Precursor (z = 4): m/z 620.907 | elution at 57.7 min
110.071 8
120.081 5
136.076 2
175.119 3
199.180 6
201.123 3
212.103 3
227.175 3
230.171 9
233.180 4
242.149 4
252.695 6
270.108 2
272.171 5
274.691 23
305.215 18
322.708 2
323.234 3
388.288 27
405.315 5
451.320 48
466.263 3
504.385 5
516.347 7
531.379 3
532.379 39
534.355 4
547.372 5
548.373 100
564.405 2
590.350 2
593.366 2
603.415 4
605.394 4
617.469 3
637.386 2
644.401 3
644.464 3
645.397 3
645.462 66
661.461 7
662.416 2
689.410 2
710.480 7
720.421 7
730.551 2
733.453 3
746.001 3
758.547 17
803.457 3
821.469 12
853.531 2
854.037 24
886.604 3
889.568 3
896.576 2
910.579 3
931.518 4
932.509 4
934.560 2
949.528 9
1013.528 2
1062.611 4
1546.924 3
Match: K[TMTpro]VLIQTK[TMTpro]ATDILPK[TMTpro]
Probability correct: 95%
Elemental formula: C96[13C]21H205N21[15N]6O29; Share of listed intensity explained: 73%; Backbone bonds with an ion: 11 of 13; Source protein: Heat shock protein 75 kDa, mitochondrial (TRAP1, Q12931); Observed mass: 2479.599 Da; Order taken from the database: K1-V2, T6-K7
Fragment ions: internal-LI-CO = 199.18, internal-LI = 227.18, internal-IQ = 242.15, y2^2 = 274.69, intact tag = 305.22, b3^2 = 323.23, a1 = 405.32, y1 = 451.32, a2 = 504.39, internal-TK[TMTpro]-H2O = 516.35, b2 = 532.38, internal-TK[TMTpro] = 534.36, y2 = 548.37, internal-TK[TMTpro]A = 605.39, a3 = 617.47, internal-QTK[TMTpro]-H2O = 644.40, b3 = 645.46, y3 = 661.46, internal-QTK[TMTpro] = 662.42, b7^2 = 710.48, internal-K[TMTpro]ATD = 720.42, a4 = 730.55, internal-QTK[TMTpro]A = 733.45, b8^2 = 746.00, b4 = 758.55, b10^2 = 854.04, b5 = 886.60, y5 = 889.57, b11^2 = 910.58

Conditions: Sample: Homo sapiens. The sample: material: cells. Cleavage enzyme: trypsin. Fragmentation technique: HCD.